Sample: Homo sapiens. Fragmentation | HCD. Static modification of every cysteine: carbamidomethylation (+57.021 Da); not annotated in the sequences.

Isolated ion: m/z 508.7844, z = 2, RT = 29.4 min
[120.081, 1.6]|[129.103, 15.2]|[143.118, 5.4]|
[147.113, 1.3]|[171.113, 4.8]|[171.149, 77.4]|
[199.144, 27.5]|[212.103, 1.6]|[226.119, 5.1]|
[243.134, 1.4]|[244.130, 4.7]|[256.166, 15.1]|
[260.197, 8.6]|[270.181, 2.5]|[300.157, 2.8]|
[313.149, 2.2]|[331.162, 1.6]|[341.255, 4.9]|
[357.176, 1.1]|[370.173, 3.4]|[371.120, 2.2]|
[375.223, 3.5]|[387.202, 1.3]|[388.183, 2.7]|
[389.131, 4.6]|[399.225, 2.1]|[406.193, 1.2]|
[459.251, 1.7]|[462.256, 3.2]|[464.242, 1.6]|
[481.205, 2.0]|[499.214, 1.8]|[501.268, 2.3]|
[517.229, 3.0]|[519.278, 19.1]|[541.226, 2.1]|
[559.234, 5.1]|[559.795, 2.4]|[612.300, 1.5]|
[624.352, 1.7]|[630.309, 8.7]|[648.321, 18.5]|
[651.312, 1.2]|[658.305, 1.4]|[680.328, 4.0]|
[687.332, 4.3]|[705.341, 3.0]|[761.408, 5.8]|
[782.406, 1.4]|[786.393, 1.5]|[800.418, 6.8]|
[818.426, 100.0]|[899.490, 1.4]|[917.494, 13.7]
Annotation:
143.118  int(GL-CO)
171.113  int(GL)
171.149  a2
199.144  b2
243.134  int(LE)
244.130  int(DK)
256.166  b3
260.197  y2
270.181  int(VGL)
300.157  int(GLE)
313.149  int(SDK-H2O)
331.162  int(SDK)
357.176  int(GLEG)
375.223  y3
388.183  int(GSDK)
389.131  int(EGSD)
399.225  int(VGLE)
459.251  y9++
462.256  y4
501.268  y5-H2O
519.278  y5
630.309  y6-H2O
648.321  y6
761.408  y7
800.418  y8-H2O
818.426  y8
899.490  y9-H2O
917.494  y9
Match: VVGLEGSDKL
ID confidence: 99%
Formula: C44H77N11O16 | Explained intensity: 82% | Bonds covered: 8 of 9 | From protein: Ficolin-1 (FCN1, O00602) | Protein's organism: Homo sapiens | Precursor neutral mass: 1015.554 Da | Order not shown by the fragments: K9-L10